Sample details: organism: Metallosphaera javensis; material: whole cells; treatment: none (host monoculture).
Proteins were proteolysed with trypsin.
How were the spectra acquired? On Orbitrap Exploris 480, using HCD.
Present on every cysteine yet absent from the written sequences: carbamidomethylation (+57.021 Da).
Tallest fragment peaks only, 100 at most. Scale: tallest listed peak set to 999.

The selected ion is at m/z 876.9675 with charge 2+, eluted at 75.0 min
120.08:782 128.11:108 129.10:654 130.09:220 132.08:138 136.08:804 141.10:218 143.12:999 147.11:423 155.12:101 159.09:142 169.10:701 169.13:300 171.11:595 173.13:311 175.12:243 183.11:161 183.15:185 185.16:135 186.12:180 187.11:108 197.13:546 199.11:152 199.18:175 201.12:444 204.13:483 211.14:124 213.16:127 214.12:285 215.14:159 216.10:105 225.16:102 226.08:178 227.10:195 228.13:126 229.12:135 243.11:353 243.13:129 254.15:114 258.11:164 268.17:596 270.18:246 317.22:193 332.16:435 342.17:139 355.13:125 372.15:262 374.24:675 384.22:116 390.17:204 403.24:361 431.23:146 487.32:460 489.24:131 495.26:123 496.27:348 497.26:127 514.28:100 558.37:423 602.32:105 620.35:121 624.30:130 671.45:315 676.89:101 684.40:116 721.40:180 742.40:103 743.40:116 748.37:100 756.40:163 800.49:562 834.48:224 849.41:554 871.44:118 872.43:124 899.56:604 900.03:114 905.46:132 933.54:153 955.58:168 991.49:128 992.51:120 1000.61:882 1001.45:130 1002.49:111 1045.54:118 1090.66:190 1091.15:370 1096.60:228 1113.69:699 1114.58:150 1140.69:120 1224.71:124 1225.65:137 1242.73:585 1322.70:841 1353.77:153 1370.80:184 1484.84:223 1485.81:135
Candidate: VPAYPEYVLTALASMK [99%]
Monoisotopic mass: 1751.9168 Da
Matched intensity: 23%
Backbone bonds with an ion: 10 of 15
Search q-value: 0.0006
Observed mass: 1751.920 Da
Stretches of unproven order: V1-P2, A11-M15
Matched peaks:
| m/z | ion |
|---|---|
| 1322.70 | y12 |
| 136.08 | immonium Y |
| 129.10 | y1-H2O |
| 268.17 | b3 |
| 197.13 | b2 |
| 147.11 | y1 |
| 403.24 | a4 |
| 169.13 | a2 |
| 1096.60 | y10 |
| 834.48 | y8 |
| 130.09 | y1-NH3 |
| 721.40 | y7 |
| 933.54 | y9 |
| 431.23 | b4 |
| 1225.65 | y11 |
| 620.35 | y6 |
| 743.40 | y13^2 |
| 602.32 | y6-H2O |